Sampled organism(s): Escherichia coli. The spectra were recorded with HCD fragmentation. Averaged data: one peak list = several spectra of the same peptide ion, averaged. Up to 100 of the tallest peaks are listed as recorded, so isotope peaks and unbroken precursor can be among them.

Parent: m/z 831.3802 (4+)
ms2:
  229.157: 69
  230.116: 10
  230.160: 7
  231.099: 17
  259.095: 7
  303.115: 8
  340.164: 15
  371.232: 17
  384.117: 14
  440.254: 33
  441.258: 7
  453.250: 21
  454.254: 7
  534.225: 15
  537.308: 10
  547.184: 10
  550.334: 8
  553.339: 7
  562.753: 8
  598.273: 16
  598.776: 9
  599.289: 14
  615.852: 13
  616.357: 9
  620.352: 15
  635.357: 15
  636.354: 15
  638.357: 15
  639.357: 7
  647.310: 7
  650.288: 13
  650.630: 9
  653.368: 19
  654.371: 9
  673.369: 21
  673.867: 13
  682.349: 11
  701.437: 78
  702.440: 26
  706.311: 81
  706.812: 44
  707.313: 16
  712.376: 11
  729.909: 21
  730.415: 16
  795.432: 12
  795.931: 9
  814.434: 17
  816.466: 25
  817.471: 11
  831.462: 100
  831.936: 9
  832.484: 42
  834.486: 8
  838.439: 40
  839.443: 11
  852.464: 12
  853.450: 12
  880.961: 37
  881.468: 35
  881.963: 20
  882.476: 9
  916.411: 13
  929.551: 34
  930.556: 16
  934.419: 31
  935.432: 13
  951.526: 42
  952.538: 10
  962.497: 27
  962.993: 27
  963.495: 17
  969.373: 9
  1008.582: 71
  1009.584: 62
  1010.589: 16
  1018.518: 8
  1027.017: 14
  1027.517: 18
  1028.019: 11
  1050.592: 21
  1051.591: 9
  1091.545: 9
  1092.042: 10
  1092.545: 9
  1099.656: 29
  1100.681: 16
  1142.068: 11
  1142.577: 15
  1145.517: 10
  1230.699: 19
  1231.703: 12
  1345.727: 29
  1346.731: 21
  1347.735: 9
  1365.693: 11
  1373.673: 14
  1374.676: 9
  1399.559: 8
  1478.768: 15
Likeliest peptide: GGDGNYGYNAATEEYGNMIDMGILDPTKVTR (confident, 99%)
Mods: none
Chemical formula: C141H216N38O51S2
Monoisotopic mass: 3321.4918 Da
Bond coverage: 14 of 30
From protein: Chaperonin GroEL (groEL, P0A6F5)
Order not shown by the fragments: G1-A10, G16-N17, G22-I23, P26-R31
Marked peaks: 303.12 -> internal-GNM, 384.12 -> b5-NH3, 547.18 -> b6-NH3, 550.33 -> y10++, 615.85 -> y11++, 616.36 -> y11++ iso1, 673.37 -> y12++, 673.87 -> y12++ iso1, 701.44 -> y6, 702.44 -> y6 iso1, 729.91 -> y13++, 730.42 -> y13++ iso1, 795.43 -> y14++, 795.93 -> y14++ iso1, 816.47 -> y7, 817.47 -> y7 iso1, 880.96 -> y16++, 881.47 -> y16++ iso1, 881.96 -> y16++ iso2, 882.48 -> y16++ iso3, 929.55 -> y8, 930.56 -> y8 iso1, 962.50 -> y17++, 962.99 -> y17++ iso1, 963.50 -> y17++ iso2, 969.37 -> b10, 1027.02 -> y18++, 1027.52 -> y18++ iso1, 1028.02 -> y18++ iso2, 1091.55 -> y19++, 1092.04 -> y19++ iso1, 1092.55 -> y19++ iso2, 1099.66 -> y10, 1142.07 -> y20++, 1142.58 -> y20++ iso1, 1230.70 -> y11, 1231.70 -> y11 iso1, 1345.73 -> y12, 1346.73 -> y12 iso1, 1347.74 -> y12 iso2, 1399.56 -> b14